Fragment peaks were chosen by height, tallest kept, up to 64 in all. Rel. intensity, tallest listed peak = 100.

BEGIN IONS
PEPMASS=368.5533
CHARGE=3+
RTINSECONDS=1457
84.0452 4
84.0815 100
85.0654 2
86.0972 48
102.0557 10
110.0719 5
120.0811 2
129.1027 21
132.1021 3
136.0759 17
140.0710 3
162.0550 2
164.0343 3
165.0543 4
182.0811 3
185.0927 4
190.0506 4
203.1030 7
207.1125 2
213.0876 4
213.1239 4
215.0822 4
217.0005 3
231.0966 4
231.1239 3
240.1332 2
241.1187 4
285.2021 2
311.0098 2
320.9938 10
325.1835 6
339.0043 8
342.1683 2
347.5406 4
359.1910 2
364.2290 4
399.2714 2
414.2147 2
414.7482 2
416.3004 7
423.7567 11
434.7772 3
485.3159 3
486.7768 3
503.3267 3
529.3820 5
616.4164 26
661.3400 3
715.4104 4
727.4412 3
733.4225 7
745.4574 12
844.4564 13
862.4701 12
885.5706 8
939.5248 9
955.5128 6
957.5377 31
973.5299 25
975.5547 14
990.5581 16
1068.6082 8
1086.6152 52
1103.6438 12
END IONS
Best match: KETESLRKI, probability 99%
PTMs: none | Molecular formula: C47H86N14O16 | Theoretical neutral mass: 1102.6346 Da | Mass error: +3.1 ppm | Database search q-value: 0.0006 | Source protein: Sodium channel and clathrin linker 1 (SCLT1, Q96NL6) | Location: 525-533 | Protein's organism: Homo sapiens | Neutral mass: 1102.638 Da | Order not fixed by the main ion series: none
Annotation:
132.10 → y1
416.30 → y3
529.38 → y4
616.42 → y5
745.46 → y6
423.76 → y7++
975.55 → y8
359.19 → b3
844.46 → b7
486.78 → b8++
399.27 → y3-NH3
727.44 → y6-H2O
364.23 → y6-H2O++
414.75 → y7-H2O++
957.54 → y8-H2O
240.13 → b2-H2O
241.12 → b2-NH3
342.17 → b3-NH3
414.21 → b7-NH3++
955.51 → b8-NH3
1103.64 → precursor
84.05 → Imm-E-H2O
84.08 → Imm-K-NH3
86.10 → Imm-L/I
102.06 → Imm-E

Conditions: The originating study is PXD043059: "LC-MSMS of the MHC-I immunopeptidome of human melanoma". Taxon: Homo sapiens. Recorded for this sample: extract: MHC class I immunoprecipitated peptides. No digest: the peptides were measured without adding a protease. Analysis was carried out on orbitrap.